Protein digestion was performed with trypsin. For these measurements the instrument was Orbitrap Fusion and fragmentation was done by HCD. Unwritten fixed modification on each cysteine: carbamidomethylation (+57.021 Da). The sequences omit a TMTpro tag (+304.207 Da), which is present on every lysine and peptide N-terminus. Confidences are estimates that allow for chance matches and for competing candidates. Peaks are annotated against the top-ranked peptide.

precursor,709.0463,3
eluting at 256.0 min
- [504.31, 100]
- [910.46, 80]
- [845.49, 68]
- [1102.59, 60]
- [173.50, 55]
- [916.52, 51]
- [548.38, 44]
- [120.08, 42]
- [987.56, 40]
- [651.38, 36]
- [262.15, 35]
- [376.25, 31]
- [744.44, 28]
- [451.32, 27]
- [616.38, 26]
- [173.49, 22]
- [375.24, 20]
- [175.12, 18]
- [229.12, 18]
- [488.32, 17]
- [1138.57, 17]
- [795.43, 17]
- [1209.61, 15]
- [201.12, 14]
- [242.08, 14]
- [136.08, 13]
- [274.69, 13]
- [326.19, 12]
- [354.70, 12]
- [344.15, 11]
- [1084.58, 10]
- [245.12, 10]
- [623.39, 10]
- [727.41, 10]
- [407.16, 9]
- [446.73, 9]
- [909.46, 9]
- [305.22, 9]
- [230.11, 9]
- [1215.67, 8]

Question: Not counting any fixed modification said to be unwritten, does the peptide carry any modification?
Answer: No, none.

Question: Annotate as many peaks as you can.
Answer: {"175.12": "y1 +R", "262.15": "y2 +S", "375.24": "y3 +L", "488.32": "y4 +L", "616.38": "y5 +Q", "744.44": "y6 +Q", "845.49": "y7 +T", "916.52": "y8 +A", "987.56": "y9 +A", "1102.59": "y10 +D", "1215.67": "y11 +L", "376.25": "b1 +A", "504.31": "b2 +Q", "651.38": "b3 +F", "795.43": "b5 +GS", "910.46": "b6 +D", "1138.57": "b8 +LD", "1209.61": "b9 +A", "245.12": "y2-NH3", "727.41": "y6-NH3", "1084.58": "y10-H2O", "623.39": "a3", "201.12": "int(LS)", "229.12": "int(DL)", "230.11": "int(TQ)", "344.15": "int(DLD)", "407.16": "int(FGSD)", "120.08": "imm(F)", "305.22": "whole tag"}

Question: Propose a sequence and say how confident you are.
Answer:
1. AQFGSDLDAATQQLLSR: near certain

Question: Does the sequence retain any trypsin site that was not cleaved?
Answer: None.

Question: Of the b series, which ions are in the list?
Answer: b1, b2, b3, b5, b6, b8 and b9.

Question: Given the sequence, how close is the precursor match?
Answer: m/z (calc) = 709.0451; error = +1.6 ppm.

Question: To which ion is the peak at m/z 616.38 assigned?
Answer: You are looking at y5 at m/z 616.38, which corresponds to the last 5 residues (QLLSR), charge 1+.